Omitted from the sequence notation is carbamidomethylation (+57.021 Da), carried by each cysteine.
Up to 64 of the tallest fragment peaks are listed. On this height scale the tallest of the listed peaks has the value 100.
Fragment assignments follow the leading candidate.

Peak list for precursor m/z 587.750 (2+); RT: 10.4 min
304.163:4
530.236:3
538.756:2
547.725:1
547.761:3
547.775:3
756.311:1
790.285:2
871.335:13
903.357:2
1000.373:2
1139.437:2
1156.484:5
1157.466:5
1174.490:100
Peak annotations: y2 = 304.163; y7 2+ = 530.236; precursor-H3PO4 2+ = 538.756; b5 = 756.311; y5 = 790.285; b6 = 871.335; y6 = 903.357; b7 = 1000.373; precursor = 1174.490
Candidate: DRIY(+79.97)QDER [99%]
Molecular formula: C45H72N15O20P
Matched intensity: 88%
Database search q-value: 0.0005
Residues the ladder does not order: Y4-Q5

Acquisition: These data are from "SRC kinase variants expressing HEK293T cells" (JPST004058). The sample was obtained from Homo sapiens. Sample conditions: strain: HEK293T; material: cell lysate; extract: TiO2 phosphopeptide enrichment. The digest was prepared with trypsin.